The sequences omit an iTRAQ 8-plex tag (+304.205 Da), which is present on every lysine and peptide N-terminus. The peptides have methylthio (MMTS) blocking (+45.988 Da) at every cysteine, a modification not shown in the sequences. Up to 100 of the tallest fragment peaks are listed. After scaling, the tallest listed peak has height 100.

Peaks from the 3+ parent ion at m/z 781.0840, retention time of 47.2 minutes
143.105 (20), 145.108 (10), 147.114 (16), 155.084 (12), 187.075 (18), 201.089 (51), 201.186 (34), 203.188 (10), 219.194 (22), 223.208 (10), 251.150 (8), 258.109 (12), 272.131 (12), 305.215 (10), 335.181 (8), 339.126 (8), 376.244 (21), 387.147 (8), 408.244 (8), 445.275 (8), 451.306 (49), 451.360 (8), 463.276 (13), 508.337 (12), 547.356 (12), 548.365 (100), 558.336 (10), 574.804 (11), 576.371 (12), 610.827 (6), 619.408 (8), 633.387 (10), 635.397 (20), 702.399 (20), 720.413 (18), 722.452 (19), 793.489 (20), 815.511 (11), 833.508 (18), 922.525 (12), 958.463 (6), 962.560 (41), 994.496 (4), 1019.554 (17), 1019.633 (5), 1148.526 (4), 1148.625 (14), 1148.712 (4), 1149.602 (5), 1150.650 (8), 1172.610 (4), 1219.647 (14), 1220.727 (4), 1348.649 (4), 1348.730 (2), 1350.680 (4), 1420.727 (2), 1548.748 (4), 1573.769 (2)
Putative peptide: ASLGSLEGEAEAEASSPK, probability 99%
Theoretical neutral mass: 2340.2270 Da
Precursor error: +1.3 ppm
Cleavages seen: 14 of 17
Neutral mass: 2340.230 Da
Order not fixed by the main ion series: E11-A12, A14-S15, P17-K18
Interpreted peaks:
548.37  y(2)+
635.40  y(3)+
922.53  y(6)+
376.24  b(1)+
463.28  b(2)+
576.37  b(3)+
633.39  b(4)+
720.41  b(5)+
833.51  b(6)+
962.56  b(7)+
1019.55  b(8)+
1148.63  b(9)+
1219.65  b(10)+
1548.75  b(13)+
445.28  b(2)-H2O+
702.40  b(5)-H2O+
258.11  internal GEA
387.15  internal EGEA

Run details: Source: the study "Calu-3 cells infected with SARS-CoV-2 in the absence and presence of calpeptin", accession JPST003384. Source organism: Homo sapiens. Sample details: strain: Calu-3; material: cells. Digestion protease: trypsin. Which instrument? TripleTOF 5600.